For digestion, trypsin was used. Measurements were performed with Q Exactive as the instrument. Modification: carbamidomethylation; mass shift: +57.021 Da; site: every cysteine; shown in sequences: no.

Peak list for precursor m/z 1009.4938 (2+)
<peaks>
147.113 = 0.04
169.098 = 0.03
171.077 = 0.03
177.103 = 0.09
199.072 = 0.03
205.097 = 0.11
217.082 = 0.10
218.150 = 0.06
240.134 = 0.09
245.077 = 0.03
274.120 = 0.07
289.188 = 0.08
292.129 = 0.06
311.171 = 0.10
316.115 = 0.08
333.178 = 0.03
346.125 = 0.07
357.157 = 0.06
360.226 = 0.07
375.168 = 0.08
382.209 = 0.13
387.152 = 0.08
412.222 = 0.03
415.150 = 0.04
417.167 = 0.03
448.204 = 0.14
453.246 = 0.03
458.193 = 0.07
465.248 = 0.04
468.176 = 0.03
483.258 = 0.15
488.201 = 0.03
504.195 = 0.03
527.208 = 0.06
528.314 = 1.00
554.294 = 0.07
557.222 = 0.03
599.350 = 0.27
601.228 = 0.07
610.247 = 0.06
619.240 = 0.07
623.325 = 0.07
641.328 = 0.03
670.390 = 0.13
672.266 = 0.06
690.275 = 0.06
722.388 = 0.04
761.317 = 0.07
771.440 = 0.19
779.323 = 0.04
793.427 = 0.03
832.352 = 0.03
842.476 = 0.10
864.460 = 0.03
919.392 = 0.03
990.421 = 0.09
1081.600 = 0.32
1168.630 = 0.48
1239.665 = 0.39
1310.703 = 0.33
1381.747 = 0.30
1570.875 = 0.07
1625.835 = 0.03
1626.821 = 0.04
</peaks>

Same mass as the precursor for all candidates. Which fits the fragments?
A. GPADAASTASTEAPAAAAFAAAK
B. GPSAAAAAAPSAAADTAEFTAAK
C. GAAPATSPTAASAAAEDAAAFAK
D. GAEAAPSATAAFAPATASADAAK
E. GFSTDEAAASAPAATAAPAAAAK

Chosen: E (GFSTDEAAASAPAATAAPAAAAK).

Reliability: very high, 99%
What each peak is: y1 = 147.113; internal-AP = 169.098; a2 = 177.103; internal-TD-H2O = 199.072; b2 = 205.097; internal-TD = 217.082; y2 = 218.150; internal-APA = 240.134; internal-DE = 245.077; b3-H2O = 274.120; y3 = 289.188; b3 = 292.129; internal-APAA = 311.171; internal-DEA = 316.115; internal-TDE = 346.125; y4 = 360.226; b4-H2O = 375.168; internal-PAAAA = 382.209; internal-DEAA = 387.152; internal-PAATA = 412.222; internal-PAATAA = 483.258; y6 = 528.314; y7 = 599.350; b6-H2O = 619.240; y8 = 670.390; b7-H2O = 690.275; b8-H2O = 761.317; y9 = 771.440; b8 = 779.323; b9-H2O = 832.352; y10 = 842.476; b10-H2O = 919.392; b11-H2O = 990.421; y13 = 1081.600; y14 = 1168.630; y15 = 1239.665; y16 = 1310.703; y17 = 1381.747; y19 = 1625.835